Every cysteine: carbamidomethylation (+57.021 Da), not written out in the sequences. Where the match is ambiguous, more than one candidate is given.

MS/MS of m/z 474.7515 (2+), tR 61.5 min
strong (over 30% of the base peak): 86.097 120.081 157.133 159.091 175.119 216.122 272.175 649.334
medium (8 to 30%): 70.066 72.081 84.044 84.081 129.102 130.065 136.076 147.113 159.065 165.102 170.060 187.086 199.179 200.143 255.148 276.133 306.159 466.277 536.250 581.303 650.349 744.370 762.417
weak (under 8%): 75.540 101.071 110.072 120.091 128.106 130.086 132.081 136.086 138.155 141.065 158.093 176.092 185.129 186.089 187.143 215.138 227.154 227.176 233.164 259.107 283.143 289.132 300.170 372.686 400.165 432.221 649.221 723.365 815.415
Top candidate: WIITEMR - very strong, 99%
Mods: none; Precursor mass error: -1.5 ppm; Bonds covered: 5 of 6; Measured neutral mass: 947.488 Da; Order taken from the database: T4-E5
Annotated peaks: 86.10 immonium L/I; 649.33 y5; 272.18 a2; 159.09 immonium W; 175.12 y1; 306.16 y2; 762.42 y6; 536.25 y4; 84.04 immonium E-H2O; 289.13 y2-NH3; 158.09 y1-NH3; 300.17 b2

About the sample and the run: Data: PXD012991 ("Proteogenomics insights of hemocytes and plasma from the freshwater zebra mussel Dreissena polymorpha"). The analysed material came from Dreissena polymorpha. Proteolysis was carried out with trypsin. Source instrument: Q Exactive.